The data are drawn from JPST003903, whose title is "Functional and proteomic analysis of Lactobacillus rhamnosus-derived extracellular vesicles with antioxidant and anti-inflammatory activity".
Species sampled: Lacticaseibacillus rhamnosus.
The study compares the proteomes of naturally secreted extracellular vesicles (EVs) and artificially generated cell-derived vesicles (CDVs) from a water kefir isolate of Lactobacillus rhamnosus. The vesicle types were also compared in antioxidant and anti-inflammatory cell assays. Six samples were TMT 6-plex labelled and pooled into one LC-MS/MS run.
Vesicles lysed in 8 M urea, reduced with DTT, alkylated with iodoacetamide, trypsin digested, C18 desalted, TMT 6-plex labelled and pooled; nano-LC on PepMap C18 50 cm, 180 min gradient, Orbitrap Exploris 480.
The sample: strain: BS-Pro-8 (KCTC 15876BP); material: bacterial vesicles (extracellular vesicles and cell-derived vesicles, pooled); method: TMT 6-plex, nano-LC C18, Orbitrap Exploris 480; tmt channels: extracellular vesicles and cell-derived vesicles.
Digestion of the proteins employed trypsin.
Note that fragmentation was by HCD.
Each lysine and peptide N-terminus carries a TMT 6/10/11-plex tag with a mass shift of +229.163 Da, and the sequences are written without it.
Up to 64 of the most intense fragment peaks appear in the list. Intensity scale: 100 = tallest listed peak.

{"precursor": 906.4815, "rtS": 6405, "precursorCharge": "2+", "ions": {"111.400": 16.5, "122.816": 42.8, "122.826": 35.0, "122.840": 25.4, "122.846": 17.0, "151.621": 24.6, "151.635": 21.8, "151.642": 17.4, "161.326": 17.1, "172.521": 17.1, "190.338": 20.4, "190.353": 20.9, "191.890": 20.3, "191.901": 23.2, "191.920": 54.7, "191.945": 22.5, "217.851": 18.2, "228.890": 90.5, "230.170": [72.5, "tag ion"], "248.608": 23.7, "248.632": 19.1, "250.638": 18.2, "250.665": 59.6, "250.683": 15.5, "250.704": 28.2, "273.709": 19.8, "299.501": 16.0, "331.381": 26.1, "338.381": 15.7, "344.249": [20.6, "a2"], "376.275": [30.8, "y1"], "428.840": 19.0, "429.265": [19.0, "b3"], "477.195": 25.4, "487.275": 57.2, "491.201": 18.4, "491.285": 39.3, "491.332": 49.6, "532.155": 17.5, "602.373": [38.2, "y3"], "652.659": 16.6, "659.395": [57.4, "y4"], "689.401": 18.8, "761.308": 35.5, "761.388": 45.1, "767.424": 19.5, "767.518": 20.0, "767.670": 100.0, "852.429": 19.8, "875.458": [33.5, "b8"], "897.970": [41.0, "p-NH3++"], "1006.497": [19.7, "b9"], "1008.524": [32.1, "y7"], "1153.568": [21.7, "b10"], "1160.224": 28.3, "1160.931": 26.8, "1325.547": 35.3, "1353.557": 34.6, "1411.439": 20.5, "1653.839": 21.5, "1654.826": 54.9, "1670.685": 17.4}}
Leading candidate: AAGGGNFAMFGPEK, 99%
PTMs: only the fixed ones | Chemical formula: C76[13C]8H128N18[15N]2O22S | Bond coverage: 7 of 13 | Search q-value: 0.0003 | Order not shown by the fragments: A1-G3, G4-F7, P12-E13